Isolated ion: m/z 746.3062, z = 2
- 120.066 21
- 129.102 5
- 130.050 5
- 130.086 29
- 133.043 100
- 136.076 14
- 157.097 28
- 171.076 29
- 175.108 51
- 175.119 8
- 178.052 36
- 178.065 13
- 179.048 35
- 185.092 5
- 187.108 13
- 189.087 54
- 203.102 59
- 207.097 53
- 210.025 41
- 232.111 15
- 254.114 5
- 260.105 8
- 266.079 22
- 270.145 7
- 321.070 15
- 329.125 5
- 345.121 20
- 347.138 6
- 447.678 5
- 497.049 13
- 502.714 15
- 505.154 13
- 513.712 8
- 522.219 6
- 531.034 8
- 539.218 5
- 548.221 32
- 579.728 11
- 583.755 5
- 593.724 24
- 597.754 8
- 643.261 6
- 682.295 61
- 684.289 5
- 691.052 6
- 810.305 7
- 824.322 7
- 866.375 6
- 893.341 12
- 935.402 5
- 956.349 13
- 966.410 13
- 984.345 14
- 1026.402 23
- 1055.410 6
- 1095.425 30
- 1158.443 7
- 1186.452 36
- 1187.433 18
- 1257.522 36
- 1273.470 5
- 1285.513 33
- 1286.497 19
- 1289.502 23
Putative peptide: TTC(cam)YRPSC(cam)C(cam)VST (prob. 99%)
Modifications: carbamidomethylation on C3, carbamidomethylation on C8 and carbamidomethylation on C9
Monoisotopic mass: 1490.5952 Da
Mass error: +1.8 ppm
Cleavages seen: 8 of 11
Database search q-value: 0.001
Termini: one end was not made by the enzyme
Annotated peaks: 120.066 -> y1, 133.043 -> immonium C(cam), 136.076 -> immonium Y, 175.108 -> a2, 185.092 -> b2-H2O, 187.108 -> int(VS), 189.087 -> y2-H2O, 203.102 -> b2, 207.097 -> y2, 232.111 -> int(C(cam)V-CO), 260.105 -> int(C(cam)V), 321.070 -> int(C(cam)C(cam)), 329.125 -> int(C(cam)VS-H2O), 345.121 -> b3-H2O, 347.138 -> int(C(cam)VS), 505.154 -> int(PSC(cam)C(cam)), 513.712 -> b8²⁺, 593.724 -> b9²⁺, 643.261 -> b10²⁺, 682.295 -> b5, 810.305 -> y7, 866.375 -> b7, 966.410 -> y8, 1026.402 -> b8, 1158.443 -> a9, 1186.452 -> b9, 1257.522 -> a10, 1285.513 -> b10, 1289.502 -> y10

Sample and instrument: The sample under study is from Homo sapiens. Sample details: material: hair. Proteins were subjected to digestion with trypsin. Mass spectrometer Q Exactive, fragmentation HCD.